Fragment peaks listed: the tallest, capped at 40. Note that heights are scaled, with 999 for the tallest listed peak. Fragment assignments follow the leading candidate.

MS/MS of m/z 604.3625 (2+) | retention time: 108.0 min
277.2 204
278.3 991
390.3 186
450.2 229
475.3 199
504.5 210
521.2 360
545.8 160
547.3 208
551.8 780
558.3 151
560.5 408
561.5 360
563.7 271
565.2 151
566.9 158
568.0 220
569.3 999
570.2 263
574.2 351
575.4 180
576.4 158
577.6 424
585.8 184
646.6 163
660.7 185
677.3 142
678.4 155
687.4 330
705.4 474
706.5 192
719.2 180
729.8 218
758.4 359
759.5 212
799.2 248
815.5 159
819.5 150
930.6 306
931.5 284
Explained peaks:
278.3 y2 +PR(+6)
450.2 y4 +GD
521.2 y5 +A
705.4 y7 +LA
277.2 b2 +YL
390.3 b3 +L
687.4 b6 +LLA
758.4 b7 +A
815.5 b8 +G
930.6 b9 +D
475.3 a4
706.5 y7 isotope
759.5 b7 isotope
Likeliest peptide: YLLLLAAGDPR(+6) [0.99]
Modifications: a heavy SILAC label on R11
Precursor error: +3.0 ppm
Explained intensity: 36%
Cleavages seen: 7 of 10
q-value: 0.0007
Measured neutral mass: 1206.710 Da
Residues whose order the peaks leave open: Y1-L2, L5-A6, P10-R11

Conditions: Species sampled: Homo sapiens. SILAC-labelled (light/medium/heavy) RPE-1 cells lysed in NP40 buffer; GFP nanotrap immunoisolation; pooled beads eluted in LDS buffer; SDS-PAGE separation; LC-MS/MS on LTQ Orbitrap Velos. Enzymatic digestion was performed using trypsin. Instrument and fragmentation method: LTQ Orbitrap Velos, CID. Low-resolution MS/MS; allow 0.5 m/z on fragment masses.